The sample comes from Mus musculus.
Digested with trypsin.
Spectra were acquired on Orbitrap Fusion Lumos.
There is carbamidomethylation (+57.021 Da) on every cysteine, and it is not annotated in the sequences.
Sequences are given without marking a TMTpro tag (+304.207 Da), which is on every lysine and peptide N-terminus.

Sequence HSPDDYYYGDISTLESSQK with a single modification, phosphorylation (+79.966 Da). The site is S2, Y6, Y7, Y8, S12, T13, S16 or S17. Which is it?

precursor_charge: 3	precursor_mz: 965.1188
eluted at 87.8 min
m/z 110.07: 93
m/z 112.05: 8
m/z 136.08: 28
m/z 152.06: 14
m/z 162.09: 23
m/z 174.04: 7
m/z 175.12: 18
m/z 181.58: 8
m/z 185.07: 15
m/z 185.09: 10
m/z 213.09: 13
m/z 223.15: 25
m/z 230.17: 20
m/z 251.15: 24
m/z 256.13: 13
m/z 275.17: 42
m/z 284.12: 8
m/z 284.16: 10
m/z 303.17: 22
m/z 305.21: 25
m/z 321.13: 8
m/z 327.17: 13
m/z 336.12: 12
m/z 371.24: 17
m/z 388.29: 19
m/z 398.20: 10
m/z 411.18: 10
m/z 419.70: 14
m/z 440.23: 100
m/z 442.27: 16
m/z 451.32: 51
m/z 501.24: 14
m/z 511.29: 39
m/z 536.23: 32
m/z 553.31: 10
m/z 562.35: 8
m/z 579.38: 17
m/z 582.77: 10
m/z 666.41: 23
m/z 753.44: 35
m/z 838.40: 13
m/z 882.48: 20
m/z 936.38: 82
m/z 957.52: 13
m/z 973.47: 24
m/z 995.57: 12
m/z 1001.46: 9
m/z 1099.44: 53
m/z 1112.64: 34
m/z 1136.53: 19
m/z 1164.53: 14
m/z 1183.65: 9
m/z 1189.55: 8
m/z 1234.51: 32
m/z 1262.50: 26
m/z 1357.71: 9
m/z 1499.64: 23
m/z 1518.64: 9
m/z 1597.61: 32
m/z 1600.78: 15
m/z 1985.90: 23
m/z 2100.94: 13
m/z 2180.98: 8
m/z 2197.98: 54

The modified residue is S2: HS[Phospho]PDDYYYGDISTLESSQK. Checked against b4 2+ at 411.18 and b5 at 936.38: S2 fits, no fit for Y6. Looking at b4 2+ at 411.18, b5 at 936.38 and b6 at 1099.44, the match is with S2, not with Y7. S2 accounts for b5 at 936.38, b6 at 1099.44 and b7 at 1262.50, which Y8 cannot do.

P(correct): 0.99
Peak labels: 451.32 [y1], 579.38 [y2], 666.41 [y3], 753.44 [y4], 882.48 [y5], 995.57 [y6], 1183.65 [y8], 442.27 [b1], 411.18 [b4 2+], 936.38 [b5], 1099.44 [b6], 1262.50 [b7], 1597.61 [b10], 562.35 [y2-NH3], 511.29 [b2-H3PO4], 838.40 [b5-H3PO4], 419.70 [b5-H3PO4 2+], 1001.46 [b6-H3PO4], 501.24 [b6-H3PO4 2+], 1164.53 [b7-H3PO4], 582.77 [b7-H3PO4 2+], 1499.64 [b10-H3PO4], 1234.51 [a7], 185.09 [internal-PD-CO], 213.09 [internal-PD], 336.12 [internal-YGD], 110.07 [immonium H], 136.08 [immonium Y], 305.21 [cleaved tag]